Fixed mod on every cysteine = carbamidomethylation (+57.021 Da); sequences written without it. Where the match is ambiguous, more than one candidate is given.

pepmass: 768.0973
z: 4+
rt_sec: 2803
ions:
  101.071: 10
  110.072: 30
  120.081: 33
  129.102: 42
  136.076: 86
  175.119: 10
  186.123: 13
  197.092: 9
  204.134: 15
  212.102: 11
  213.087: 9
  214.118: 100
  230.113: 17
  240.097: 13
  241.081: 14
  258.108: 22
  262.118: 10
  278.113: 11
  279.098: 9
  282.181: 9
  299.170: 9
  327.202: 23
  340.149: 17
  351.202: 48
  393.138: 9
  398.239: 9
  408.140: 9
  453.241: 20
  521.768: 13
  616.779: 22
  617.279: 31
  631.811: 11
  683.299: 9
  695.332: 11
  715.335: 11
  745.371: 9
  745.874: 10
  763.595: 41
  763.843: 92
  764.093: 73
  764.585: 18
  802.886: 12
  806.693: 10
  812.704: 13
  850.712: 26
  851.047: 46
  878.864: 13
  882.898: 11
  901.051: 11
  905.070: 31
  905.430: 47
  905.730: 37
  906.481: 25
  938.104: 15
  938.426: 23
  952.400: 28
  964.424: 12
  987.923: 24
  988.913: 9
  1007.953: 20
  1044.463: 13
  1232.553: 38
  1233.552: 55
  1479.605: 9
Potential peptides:
1) QEVYDEYKSYCDNLGYHPLSAADFGK (confidence 0.99)
Modified residues: only the fixed ones; Elemental formula: C137H193N33O46S; Calculated monoisotopic mass: 3068.3498 Da; Share of listed intensity explained: 56%; Protein: DNA-binding protein RFX7 (RFX7, Q2KHR2); Protein positions: 127-152; Protein's organism: Homo sapiens; Precursor neutral mass: 3068.360 Da
Matched peaks: a1 101.071, immonium H 110.072, immonium F 120.081, y1-H2O 129.102, immonium Y 136.076, y2-H2O 186.123, y2 204.134, a2 230.113, b2-H2O 240.097, b2-NH3 241.081, b2 258.108, internal-YD 279.098, b3-NH3 340.149, y3 351.202, internal-YDE 408.140, y9^2+ 453.241, y10^2+ 521.768, y12^2+ 631.811, y7 695.332, y14^2+ 745.371, y14^2+ iso1 745.874, prec-H2O^4+ 763.595, prec-NH3^4+ 763.843, prec-NH3^4+ iso1 764.093, y15^2+ 802.886, y22^3+ 850.712, y22^3+ iso1 851.047, y16^2+ 882.898, y23^3+ 905.070, y24^3+ 938.104, y17^2+ 964.424, y18^2+ 1007.953

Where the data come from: Species sampled: Homo sapiens. Sample conditions: strain: HEK293T; medium: DMEM with 10% fetal calf serum and 2 mM glutamine; method: Q Exactive, HCD, label-free. Proteins were cut into peptides with trypsin. Precursor fragmentation: HCD.